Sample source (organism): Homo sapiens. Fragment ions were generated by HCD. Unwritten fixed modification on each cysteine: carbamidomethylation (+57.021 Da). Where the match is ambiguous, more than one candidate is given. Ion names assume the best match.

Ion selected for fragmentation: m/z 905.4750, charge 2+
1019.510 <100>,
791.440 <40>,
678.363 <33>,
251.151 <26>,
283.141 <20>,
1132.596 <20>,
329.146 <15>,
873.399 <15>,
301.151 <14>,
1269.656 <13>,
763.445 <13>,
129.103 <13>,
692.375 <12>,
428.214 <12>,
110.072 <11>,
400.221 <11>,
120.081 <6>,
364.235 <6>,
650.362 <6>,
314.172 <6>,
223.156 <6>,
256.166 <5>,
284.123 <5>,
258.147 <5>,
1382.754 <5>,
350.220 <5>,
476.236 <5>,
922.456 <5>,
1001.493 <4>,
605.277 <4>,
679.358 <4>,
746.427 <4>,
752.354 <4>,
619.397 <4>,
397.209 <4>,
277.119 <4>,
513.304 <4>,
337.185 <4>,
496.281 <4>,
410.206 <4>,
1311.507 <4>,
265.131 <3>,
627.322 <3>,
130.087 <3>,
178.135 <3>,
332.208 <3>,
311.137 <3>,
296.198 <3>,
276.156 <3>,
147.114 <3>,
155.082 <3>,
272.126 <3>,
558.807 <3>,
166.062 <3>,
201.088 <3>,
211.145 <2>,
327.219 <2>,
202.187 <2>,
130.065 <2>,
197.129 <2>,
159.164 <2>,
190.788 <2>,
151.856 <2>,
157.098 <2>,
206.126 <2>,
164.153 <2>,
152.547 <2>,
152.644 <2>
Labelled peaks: 147.114: y1+ | 276.156: y2+ | 476.236: y4+ | 605.277: y5+ | 752.354: y6+ | 922.456: y8+ | 1019.510: y9+ | 1132.596: y10+ | 1269.656: y11+ | 1382.754: y12+ | 329.146: b4+ | 428.214: b5+ | 678.363: b7+ | 791.440: b8+ | 129.103: y1-H2O+ | 130.087: y1-NH3+ | 258.147: y2-H2O+ | 1001.493: y9-H2O+ | 311.137: b4-H2O+ | 410.206: b5-H2O+ | 301.151: a4+ | 400.221: a5+ | 650.362: a7+ | 763.445: a8+ | 155.082: int(PG) | 157.098: int(GV) | 201.088: int(EA) | 211.145: int(LP) | 223.156: int(IH-CO) | 251.151: int(IH) | 256.166: int(GVV) | 272.126: int(N[Deamidated]GV) | 277.119: int(FE) | 350.220: int(VIH) | 364.235: int(IHL) | 110.072: H immonium | 120.081: F immonium
Proposed sequence: GN[Deamidated]GVVIHLPGLFEEAEK
Probability: 0.99
Close rivals: none close
Mods: deamidation on N2 | Molecular formula: C82H128N20O26 | Calculated mass: 1808.9309 Da | Error: +2.5 ppm